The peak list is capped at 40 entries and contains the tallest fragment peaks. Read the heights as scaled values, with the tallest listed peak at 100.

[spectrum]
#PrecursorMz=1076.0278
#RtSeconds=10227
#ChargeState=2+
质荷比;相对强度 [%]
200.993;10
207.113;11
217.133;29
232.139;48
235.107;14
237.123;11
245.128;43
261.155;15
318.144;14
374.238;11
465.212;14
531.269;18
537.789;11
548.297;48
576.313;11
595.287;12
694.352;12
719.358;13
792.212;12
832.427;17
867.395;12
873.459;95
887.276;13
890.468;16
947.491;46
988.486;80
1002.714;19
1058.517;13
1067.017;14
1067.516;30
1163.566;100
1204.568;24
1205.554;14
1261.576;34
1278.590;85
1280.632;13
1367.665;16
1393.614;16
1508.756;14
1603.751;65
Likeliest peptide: PFFRPIDDSEGPVVSFEGR
Certainty: 0.99
Formula: C98H143N25O30
Theoretical neutral mass: 2150.0433 Da
Precursor error: -1.0 ppm
Explained intensity: 78%
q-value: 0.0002
Protein: 8-amino-7-oxononanoate synthase (bioF-1, Q8KB43)
Taxon: Chlorobaculum tepidum
Observed mass: 2150.041 Da
Termini: one end was not made by the enzyme
Order not shown by the fragments: P1-F2, F3-R4, P5-I6, S9-E10, P12-V13, S15-E17, G18-R19
Matched peaks:
int. SF-CO	207.113
a2	217.133
y2	232.139
int. SF	235.107
b2	245.128
b4-NH3	531.269
b4	548.297
y5	595.287
y6	694.352
b7	873.459
y8	890.468
y9	947.491
b8	988.486
y10-H2O	1058.517
parent-H2O++	1067.017
parent-NH3++	1067.516
y11	1163.566
b10	1204.568
b11	1261.576
y12	1278.590
y13	1393.614
y15	1603.751

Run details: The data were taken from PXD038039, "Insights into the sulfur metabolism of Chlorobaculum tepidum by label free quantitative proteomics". Sample origin: Chlorobaculum tepidum TLS. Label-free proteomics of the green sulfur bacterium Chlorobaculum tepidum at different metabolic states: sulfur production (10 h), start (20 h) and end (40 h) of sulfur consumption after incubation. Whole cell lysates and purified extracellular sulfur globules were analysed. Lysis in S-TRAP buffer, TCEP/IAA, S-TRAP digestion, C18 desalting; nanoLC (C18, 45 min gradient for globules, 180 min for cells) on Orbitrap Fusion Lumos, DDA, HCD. Sample details: material: whole cell lysate; time: 20 hours post incubation. Proteins were digested with trypsin. Fragmentation was carried out by HCD.